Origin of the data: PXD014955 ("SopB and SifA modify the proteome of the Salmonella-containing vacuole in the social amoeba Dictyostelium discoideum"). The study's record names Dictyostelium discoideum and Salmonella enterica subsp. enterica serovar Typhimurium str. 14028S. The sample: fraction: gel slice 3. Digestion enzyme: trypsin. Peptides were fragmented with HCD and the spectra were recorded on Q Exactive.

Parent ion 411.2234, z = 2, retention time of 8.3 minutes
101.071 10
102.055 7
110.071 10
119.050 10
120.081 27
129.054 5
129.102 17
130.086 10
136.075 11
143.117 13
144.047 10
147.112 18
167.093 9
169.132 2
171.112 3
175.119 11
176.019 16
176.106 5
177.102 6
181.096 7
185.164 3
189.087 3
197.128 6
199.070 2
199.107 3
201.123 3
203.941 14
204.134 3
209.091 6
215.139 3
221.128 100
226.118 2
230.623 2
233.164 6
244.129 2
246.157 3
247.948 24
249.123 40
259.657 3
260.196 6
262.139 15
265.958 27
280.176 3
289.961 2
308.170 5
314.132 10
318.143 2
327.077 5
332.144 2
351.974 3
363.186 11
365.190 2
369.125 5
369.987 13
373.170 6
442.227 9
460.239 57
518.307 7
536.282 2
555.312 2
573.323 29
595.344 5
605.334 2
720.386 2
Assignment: TFIPTDK (confidence 0.99)
Error: -1.0 ppm; Share of listed intensity explained: 55%; Bonds covered: 6 of 6; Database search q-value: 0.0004; Protein match: Myosin IA heavy chain (myoA, P22467); Location: 574-580; Organism: Dictyostelium discoideum; Residues whose order the peaks leave open: none
Annotation: 147.112 y(1), 262.139 y(2), 363.186 y(3), 460.239 y(4), 230.623 y(4)^2+, 573.323 y(5), 720.386 y(6), 249.123 b(2), 129.102 y(1)-18, 130.086 y(1)-17, 244.129 y(2)-18, 442.227 y(4)-18, 555.312 y(5)-18, 221.128 a(2), 171.112 internal PT-28, 181.096 internal PT-18, 199.107 internal PT, 314.132 internal PTD, 120.081 imm(F)